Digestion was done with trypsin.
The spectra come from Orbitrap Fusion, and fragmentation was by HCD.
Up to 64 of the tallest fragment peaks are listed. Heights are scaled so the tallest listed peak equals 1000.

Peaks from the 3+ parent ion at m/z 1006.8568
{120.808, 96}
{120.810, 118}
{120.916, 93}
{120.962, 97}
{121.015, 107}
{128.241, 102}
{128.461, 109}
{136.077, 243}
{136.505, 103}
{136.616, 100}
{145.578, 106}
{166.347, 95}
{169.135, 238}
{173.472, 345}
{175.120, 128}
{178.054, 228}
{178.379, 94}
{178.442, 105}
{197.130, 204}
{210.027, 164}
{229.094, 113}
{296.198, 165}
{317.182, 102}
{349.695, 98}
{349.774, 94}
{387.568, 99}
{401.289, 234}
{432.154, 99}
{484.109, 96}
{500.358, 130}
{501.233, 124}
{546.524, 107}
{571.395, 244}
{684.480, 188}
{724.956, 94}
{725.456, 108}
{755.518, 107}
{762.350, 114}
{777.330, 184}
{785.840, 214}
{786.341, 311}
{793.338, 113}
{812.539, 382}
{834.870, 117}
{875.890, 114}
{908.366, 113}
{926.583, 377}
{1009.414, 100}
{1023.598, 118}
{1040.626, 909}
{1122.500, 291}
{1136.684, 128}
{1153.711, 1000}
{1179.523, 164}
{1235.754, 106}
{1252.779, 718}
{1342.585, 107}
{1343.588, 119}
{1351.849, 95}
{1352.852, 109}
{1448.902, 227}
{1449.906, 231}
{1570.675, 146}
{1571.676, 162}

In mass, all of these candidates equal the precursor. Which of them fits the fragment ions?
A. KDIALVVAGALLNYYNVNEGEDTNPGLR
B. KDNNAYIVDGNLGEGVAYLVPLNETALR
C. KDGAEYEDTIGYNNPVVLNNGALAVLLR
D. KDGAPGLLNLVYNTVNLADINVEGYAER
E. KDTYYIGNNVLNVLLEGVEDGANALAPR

C, i.e. KDGAEYEDTIGYNNPVVLNNGALAVLLR. The number of matched b and y ions is 1 for A, 1 for B, 23 for C, 1 for D and 1 for E.

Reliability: 0.99
Fragment assignments: 175.120 = y1 +R | 401.289 = y3 +LL | 500.358 = y4 +V | 571.395 = y5 +A | 684.480 = y6 +L | 755.518 = y7 +A | 812.539 = y8 +G | 926.583 = y9 +N | 1040.626 = y10 +N | 1153.711 = y11 +L | 1252.779 = y12 +V | 1351.849 = y13 +V | 1448.902 = y14 +P | 724.956 = y14(2+) | 501.233 = b5 | 793.338 = b7 +YE | 908.366 = b8 +D | 1009.414 = b9 +T | 1122.500 = b10 +I | 1179.523 = b11 +G | 1342.585 = b12 +Y | 1570.675 = b14 +NN | 785.840 = b14(2+) | 1023.598 = y10-17 | 1136.684 = y11-17 | 1235.754 = y12-17 | 777.330 = b14-17(2+) | 169.135 = internal PV-28 | 197.130 = internal PV | 229.094 = internal NN | 296.198 = internal PVV | 136.077 = immonium Y | 725.456 = y14(2+)+i | 786.341 = b14(2+)+i | 1343.588 = b12+i | 1352.852 = y13+i | 1449.906 = y14+i | 1571.676 = b14+i